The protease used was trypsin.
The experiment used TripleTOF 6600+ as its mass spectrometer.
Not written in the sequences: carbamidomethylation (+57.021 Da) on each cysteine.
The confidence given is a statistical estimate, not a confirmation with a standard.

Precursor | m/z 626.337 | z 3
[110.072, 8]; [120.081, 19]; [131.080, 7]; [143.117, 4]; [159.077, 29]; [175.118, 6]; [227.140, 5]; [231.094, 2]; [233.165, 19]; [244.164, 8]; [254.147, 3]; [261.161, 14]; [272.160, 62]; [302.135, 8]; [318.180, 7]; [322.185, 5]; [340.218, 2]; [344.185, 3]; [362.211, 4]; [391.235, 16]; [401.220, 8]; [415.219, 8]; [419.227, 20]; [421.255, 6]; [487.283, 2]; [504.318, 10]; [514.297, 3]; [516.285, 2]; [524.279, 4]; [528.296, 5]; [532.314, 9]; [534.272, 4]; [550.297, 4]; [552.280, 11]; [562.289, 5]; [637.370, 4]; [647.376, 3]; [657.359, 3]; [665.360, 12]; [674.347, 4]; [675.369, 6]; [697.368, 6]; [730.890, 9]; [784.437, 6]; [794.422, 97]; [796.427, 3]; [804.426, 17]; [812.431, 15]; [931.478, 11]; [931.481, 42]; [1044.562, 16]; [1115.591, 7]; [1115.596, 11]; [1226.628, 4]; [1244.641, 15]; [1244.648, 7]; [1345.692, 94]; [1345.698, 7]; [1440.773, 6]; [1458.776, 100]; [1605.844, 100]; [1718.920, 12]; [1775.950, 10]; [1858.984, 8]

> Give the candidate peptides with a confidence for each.
TGLFLTEALHPFEVFR
Confidence: very strong
Next best: none in contention

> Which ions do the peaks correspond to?
immonium H = 110.07, immonium F = 120.08, a2 = 131.08, b2 = 159.08, y1 = 175.12, LF-CO internal = 233.17, a3 = 244.16, b3-H2O = 254.15, LF internal = 261.16, b3 = 272.16, TEA internal = 302.14, GLF internal = 318.18, y2 = 322.19, a4 = 391.24, b4-H2O = 401.22, LTEA internal = 415.22, b4 = 419.23, y3 = 421.26, a5 = 504.32, b5-H2O = 514.30, b5 = 532.31, y4 = 550.30, y5 = 697.37, y6 = 794.42, y7 = 931.48, y8 = 1044.56, y9 = 1115.60, y10-H2O = 1226.63, y10 = 1244.64, y11 = 1345.69, y12-H2O = 1440.77, y12 = 1458.78, y13 = 1605.84, y14 = 1718.92, y15 = 1775.95

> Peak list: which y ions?
y1, y2, y3, y4, y5, y6, y7, y8, y9, y10, y11, y12, y13, y14 and y15.

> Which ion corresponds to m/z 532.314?
What appears at m/z 532.314 is b5, namely the first 5 residues (TGLFL), charge 1+.